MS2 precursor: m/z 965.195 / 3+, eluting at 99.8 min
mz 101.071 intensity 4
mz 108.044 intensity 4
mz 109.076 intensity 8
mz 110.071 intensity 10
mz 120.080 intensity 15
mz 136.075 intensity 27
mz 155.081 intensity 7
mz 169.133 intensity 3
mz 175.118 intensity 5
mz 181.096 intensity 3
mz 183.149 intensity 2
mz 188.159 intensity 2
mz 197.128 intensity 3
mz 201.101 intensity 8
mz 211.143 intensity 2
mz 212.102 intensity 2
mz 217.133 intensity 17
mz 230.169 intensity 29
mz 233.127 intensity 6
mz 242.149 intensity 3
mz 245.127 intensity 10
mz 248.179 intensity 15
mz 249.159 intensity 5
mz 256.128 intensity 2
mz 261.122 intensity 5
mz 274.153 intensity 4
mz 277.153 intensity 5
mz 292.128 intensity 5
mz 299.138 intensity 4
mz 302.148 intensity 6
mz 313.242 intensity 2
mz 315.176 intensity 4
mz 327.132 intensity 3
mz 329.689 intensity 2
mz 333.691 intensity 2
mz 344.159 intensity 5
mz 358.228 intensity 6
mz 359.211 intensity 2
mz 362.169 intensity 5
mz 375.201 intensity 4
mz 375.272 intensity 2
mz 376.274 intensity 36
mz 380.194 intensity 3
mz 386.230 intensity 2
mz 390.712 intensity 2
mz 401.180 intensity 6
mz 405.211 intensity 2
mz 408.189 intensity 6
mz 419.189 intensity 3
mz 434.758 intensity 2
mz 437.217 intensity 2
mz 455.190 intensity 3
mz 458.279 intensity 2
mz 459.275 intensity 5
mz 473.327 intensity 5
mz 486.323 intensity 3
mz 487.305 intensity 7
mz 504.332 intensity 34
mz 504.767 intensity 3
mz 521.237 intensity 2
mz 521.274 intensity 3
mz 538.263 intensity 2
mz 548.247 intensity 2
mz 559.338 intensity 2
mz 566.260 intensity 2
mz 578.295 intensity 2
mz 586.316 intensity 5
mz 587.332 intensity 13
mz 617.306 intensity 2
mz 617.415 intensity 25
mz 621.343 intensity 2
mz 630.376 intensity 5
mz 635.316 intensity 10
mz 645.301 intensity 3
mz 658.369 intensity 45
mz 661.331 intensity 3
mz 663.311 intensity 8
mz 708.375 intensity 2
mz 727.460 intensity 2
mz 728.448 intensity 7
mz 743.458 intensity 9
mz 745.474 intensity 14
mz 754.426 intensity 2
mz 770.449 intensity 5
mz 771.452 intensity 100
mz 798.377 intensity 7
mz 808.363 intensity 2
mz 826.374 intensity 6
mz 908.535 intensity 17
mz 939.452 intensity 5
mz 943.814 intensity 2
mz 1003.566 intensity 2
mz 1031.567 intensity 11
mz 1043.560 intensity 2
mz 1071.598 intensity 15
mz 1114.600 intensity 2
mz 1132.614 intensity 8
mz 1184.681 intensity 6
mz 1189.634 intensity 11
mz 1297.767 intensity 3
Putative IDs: {"[+229.1629]-QTQAIPYTGPFYLLYYQLQK[+229.1629]": "almost certain, 99%"}
Elemental formula: C134[13C]8H211N27[15N]2O35
Monoisotopic mass: 2892.5831 Da
Intensity explained: 76%
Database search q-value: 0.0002
Protein: Cleavage and polyadenylation specificity factor subunit 3 (Cpsf3, Q9QXK7)
Protein positions: 513-532
Precursor neutral mass: 2892.563 Da
Residues whose order the peaks leave open: P6-Y7, P10-Y12
Annotation: y1 (376.274), y2 (504.332), y3 (617.415), y4 (745.474), y5 (908.535), y6 (1071.598), y7 (1184.681), y8 (1297.767), b1 (358.228), b2 (459.275), b3 (587.332), b4 (658.369), b5 (771.452), b7 (1031.567), b8 (1132.614), b9 (1189.634), y2-H2O (486.323), y2-NH3 (487.305), y4-H2O (727.460), y4-NH3 (728.448), b5-NH3 (754.426), b8-H2O (1114.600), a3 (559.338), a4 (630.376), a5 (743.458), a7 (1003.566), int GP (155.081), int IP-CO (183.149), int IP (211.143), int PF-CO (217.133), int PY-CO (233.127), int QL (242.149), int PF (245.127), int YL-CO (249.159), int TGP (256.128), int PY (261.122), int YL (277.153), int YQ (292.128), int YY-CO (299.138), int GPF (302.148), int YY (327.132), int PYT-H2O (344.159), int PYT (362.169), int YQL (405.211), int PFY (408.189), int PYTG (419.189), int YYQ (455.190), int PFYL (521.274), int PYTGPF (663.311), imm Q (101.071), imm F (120.080), imm Y (136.075), whole tag (230.169)

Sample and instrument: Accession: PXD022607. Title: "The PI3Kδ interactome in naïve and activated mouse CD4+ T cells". Organism of origin: Mus musculus. Recorded for this sample: material: CD4+ T cell blasts; extract: streptavidin affinity purification; mixed: p110δ-AviTag vs control pull-down, unstimulated vs TCR-stimulated. Cleaved with trypsin. Which instrument and fragmentation? Q Exactive Plus and HCD.